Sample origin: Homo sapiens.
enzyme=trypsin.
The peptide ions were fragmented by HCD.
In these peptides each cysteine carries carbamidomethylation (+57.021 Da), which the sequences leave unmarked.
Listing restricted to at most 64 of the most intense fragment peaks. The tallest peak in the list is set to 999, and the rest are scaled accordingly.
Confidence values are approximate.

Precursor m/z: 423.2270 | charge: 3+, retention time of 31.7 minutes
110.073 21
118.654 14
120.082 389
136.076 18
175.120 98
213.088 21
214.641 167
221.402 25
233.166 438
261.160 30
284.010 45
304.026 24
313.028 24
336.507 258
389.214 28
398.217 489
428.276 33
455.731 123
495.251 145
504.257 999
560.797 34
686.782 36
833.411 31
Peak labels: y1 +R = 175.120, y3 +PR = 428.276, y3++ = 214.641, y6++ +HTE = 398.217, y7++ +D = 455.731, y8++ +P = 504.257, y8+++ = 336.507, y9++ +L = 560.797, b2 +FL = 261.160, y6-H2O++ = 389.214, y8-H2O++ = 495.251, a2 = 233.166, PD internal = 213.088, imm(H) = 110.073, imm(F) = 120.082
Top hit: FLPDHTEPRR - very high
Formula: C56H86N18O16
Error: +9.6 ppm
Bonds covered: 6 of 9
Protein's organism: Homo sapiens
Order not shown by the fragments: H5-E7, P8-R9